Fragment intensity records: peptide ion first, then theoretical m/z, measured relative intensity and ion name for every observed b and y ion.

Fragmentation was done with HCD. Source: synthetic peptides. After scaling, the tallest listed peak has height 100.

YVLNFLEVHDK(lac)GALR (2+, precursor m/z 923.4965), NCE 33
175.119 29 y1
263.139 69 b2
288.203 6 y2
376.223 12 b3
416.262 14 y4
434.735 8 y7++
484.270 10 y8++
490.266 15 b4
605.333 11 y10++
616.378 65 y5
637.334 14 b5
678.867 14 y11++
731.405 33 y6
735.889 19 y12++
792.431 30 y13++
841.965 5 y14++
868.464 98 y7
967.532 79 y8
1096.575 100 y9
1115.588 4 b9
1209.659 94 y10
1230.615 4 b10
1356.727 53 y11
1470.770 47 y12
1583.854 28 y13

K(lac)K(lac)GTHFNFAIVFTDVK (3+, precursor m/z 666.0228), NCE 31
147.113 53 y1
246.181 72 y2
348.687 28 b5++
361.208 10 y3
401.239 23 b2
422.222 12 b6++
458.261 7 b3
462.256 27 y4
479.243 100 b7++
552.777 60 b8++
588.296 66 b9++
609.324 72 y5
644.838 34 b10++
650.850 3 y11++
694.372 26 b11++
696.367 34 b5
708.393 87 y6
719.380 9 y12++
798.414 15 y14++
821.477 58 y7
843.436 12 b6
875.944 2 b14++
892.514 37 y8
957.479 11 b7
1039.582 19 y9
1104.547 9 b8
1153.625 19 y10
1175.584 28 b9
1288.668 12 b10
1300.694 8 y11
1387.737 3 b11
1437.753 1 y12

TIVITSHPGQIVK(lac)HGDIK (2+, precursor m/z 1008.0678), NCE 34
147.113 14 y1
215.139 59 b2
260.197 13 y2
314.207 55 b3
427.292 10 b4
432.245 19 y4
528.339 7 b5
569.304 30 y5
632.356 9 y11++
752.430 8 b7
769.420 22 y6
794.926 8 y14++
851.468 7 y15++
868.489 6 y7
878.473 10 b16++
1034.563 10 b10
1147.647 7 b11
1166.653 14 y10
1246.715 18 b12
1263.706 100 y11
1400.765 6 y12
1446.832 15 b13
1487.797 11 y13
1588.844 19 y14

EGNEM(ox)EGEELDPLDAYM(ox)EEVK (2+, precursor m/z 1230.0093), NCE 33
147.113 22 y1
246.181 11 y2
301.114 10 b3
504.266 19 y4
651.302 21 y5
814.365 18 y6
885.402 25 y7
1000.429 25 y8
1210.566 100 y10
1325.593 26 y11
1438.677 14 y12

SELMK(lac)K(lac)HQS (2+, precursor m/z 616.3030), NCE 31
106.050 1 y1
217.082 100 b2
234.108 5 y2
286.145 1 y4++
330.166 37 b3
331.165 6 b5++
371.167 39 y3
386.203 6 y5++
451.724 10 y6++
461.206 3 b4
499.752 4 b7++
508.266 9 y7++
563.782 1 b8++
571.283 23 y4
661.323 1 b5
771.400 38 y5
902.440 35 y6
998.498 4 b7
1015.524 19 y7
1126.556 1 b8
1144.567 1 y8

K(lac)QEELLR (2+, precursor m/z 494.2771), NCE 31
175.119 29 y1
288.203 11 y2
329.182 37 b2
330.190 7 y5++
401.287 15 y3
458.225 8 b3
530.330 22 y4
587.267 5 b4
659.372 100 y5
700.351 1 b5
787.431 56 y6

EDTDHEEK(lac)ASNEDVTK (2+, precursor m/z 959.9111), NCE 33
147.113 40 y1
245.077 11 b2
248.160 100 y2
347.229 25 y3
462.256 23 y4
598.210 21 b5
705.341 13 y6
727.253 44 b6
729.839 17 y12++
792.373 25 y7
837.876 12 y14++
856.296 36 b7
863.411 33 y8
1056.412 51 b8
1063.527 17 y9
1127.449 41 b9
1192.569 34 y10
1214.481 19 b10
1321.612 28 y11
1458.671 14 y12
1572.593 32 b13

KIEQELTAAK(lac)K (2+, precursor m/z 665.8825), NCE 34
147.113 55 y1
242.186 24 b2
347.229 65 y2
371.229 16 b3
418.266 30 y3
489.303 35 y4
590.351 35 y5
628.330 8 b5
703.435 27 y6
741.414 11 b6
832.477 32 y7
842.462 9 b7
913.499 19 b8
960.536 27 y8
984.536 34 b9
1089.579 100 y9
1184.652 15 b10
1202.663 39 y10

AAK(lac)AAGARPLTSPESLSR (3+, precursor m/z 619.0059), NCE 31
143.081 11 b2
175.119 31 y1
296.158 2 y5++
343.198 43 b3
344.685 7 y6++
375.235 1 y3
414.235 9 b4
462.267 5 y4
490.288 1 b10++
542.293 2 b6
543.793 1 y10++
621.844 2 y11++
632.854 5 b13++
685.873 33 y13++
688.362 7 y6
721.392 59 y14++
756.910 100 y15++
769.432 2 b8
775.394 8 y7
797.433 3 b16++
856.968 22 y16++
866.484 1 b9
876.442 2 y8
892.487 3 y17++
989.526 1 y9
1086.579 4 y10